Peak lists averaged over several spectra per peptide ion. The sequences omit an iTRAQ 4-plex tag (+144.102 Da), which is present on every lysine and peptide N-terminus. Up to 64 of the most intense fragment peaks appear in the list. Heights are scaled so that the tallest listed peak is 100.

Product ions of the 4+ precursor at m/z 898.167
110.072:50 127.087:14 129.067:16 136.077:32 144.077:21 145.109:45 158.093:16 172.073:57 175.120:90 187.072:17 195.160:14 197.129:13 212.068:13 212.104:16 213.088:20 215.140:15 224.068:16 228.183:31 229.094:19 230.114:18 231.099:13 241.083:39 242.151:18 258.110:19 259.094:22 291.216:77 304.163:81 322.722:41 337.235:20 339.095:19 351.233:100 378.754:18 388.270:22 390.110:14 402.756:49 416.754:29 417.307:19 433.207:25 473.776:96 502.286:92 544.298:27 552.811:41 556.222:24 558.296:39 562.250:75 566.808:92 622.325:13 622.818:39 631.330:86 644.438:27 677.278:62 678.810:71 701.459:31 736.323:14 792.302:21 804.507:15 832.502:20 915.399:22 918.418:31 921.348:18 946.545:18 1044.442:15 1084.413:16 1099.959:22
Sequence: KLNGMNGEELQEETQEDKYEDDEEER
Conf.: very high
Modifications: only the fixed ones | Calculated monoisotopic mass: 3588.6375 Da | Cleavages seen: 20 of 25 | Order not shown by the fragments: L2-N3, L10-Q11, T14-E16
Interpreted peaks:
- Y immonium, 136.08
- NG-CO internal, 144.08
- intact tag, 145.11
- y1-NH3+, 158.09
- NG internal, 172.07
- y1+, 175.12
- GE internal, 187.07
- TQ-H2O internal, 212.10
- ET-H2O internal, 213.09
- TQ internal, 230.11
- ET internal, 231.10
- EE-H2O internal, 241.08
- LQ internal, 242.15
- QE internal, 258.11
- EE internal, 259.09
- y2+, 304.16
- b3++, 322.72
- b4++, 351.23
- b5++, 416.75
- b1+, 417.31
- y3+, 433.21
- b6++, 473.78
- b7++, 502.29
- b8-NH3++, 558.30
- y4+, 562.25
- b8++, 566.81
- b9-H2O++, 622.33
- b9-NH3++, 622.82
- b9++, 631.33
- b3+, 644.44
- y5+, 677.28
- y9++, 678.81
- b4+, 701.46
- y10++, 736.32
- y6+, 792.30
- a5+, 804.51
- b5+, 832.50
- y13++, 915.40
- y7+, 921.35
- b6+, 946.55
- y15++, 1044.44
- y8+, 1084.41
- y16-NH3++, 1099.96

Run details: Source organism: Plasmodium falciparum. Spectra were acquired by HCD fragmentation.